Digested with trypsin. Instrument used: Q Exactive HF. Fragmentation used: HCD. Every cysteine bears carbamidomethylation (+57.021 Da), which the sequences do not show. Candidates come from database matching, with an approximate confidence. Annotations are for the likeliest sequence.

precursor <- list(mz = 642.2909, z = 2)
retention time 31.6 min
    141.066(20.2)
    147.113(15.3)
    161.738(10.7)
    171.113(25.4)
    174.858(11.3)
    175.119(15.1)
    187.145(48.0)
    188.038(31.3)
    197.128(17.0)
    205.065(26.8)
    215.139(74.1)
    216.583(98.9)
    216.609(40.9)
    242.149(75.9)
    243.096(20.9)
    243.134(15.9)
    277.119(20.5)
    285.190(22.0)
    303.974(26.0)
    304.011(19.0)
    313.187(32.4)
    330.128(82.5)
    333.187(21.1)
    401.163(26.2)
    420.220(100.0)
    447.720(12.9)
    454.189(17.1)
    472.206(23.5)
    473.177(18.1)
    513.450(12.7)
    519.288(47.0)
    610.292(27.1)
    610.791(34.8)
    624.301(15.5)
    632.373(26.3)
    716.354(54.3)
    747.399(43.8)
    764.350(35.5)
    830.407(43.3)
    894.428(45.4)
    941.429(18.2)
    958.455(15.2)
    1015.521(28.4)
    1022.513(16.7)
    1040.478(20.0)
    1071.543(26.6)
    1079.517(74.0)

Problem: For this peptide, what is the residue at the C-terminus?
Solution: R = arginine.

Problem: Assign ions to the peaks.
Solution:
175.119: y(1) +R
333.187: y(3) +SA
420.220: y(4) +S
519.288: y(5) +V
632.373: y(6) +L
747.399: y(7) +D
894.428: y(8) +M(+15.99)
447.720: y(8)^2
1079.517: y(11) +GGA
205.065: b(2) +GM(+15.99)
1015.521: y(11)-64
141.066: b(2)-64
610.292: precursor-64^2
610.791: precursor-64^2+i

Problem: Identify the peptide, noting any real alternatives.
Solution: GM(+15.99)GGAM(+15.99)DLVSSAR
Estimated confidence: 0.99

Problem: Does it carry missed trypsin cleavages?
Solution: No missed sites.

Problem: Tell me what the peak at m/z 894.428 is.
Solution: The ion y(8) accounts for m/z 894.428: the last 8 residues (MDLVSSAR), charge 1+.

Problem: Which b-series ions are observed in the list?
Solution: b2.